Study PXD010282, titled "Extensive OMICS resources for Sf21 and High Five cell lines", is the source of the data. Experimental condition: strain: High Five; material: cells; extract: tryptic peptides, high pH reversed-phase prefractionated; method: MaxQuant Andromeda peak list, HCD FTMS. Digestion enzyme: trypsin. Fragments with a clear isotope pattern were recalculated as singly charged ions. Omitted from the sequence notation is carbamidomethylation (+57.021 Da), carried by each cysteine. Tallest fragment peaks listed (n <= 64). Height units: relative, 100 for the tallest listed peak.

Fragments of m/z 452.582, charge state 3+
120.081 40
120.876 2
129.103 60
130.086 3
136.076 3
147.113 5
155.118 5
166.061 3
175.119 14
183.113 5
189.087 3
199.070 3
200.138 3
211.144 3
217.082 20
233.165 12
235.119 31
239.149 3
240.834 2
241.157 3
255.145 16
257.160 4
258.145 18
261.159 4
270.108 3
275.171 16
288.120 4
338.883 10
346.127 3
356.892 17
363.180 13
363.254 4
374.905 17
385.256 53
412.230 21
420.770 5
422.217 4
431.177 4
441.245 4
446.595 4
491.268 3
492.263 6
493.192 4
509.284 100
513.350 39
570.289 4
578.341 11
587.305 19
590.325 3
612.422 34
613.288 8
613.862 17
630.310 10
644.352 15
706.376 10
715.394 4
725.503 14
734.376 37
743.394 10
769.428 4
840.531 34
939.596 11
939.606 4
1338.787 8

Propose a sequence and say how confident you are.
KLSEEFLPHQK (secure)

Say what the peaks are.
y1 147.113, y2 275.171, y3 412.230, y4 509.284, y4++ 255.145, y6 769.428, b5 587.305, b6 734.376, y1-H2O 129.103, y1-NH3 130.086, y2-H2O 257.160, y2-NH3 258.145, y4-NH3 492.263, a6 706.376, int(SEE) 346.127, int(PHQ) 363.180, int(SEEF) 493.192, imm(F) 120.081

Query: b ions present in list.
b5 and b6.

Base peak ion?
That peak, m/z 509.284, is y4: the last 4 residues (PHQK), charge 1+.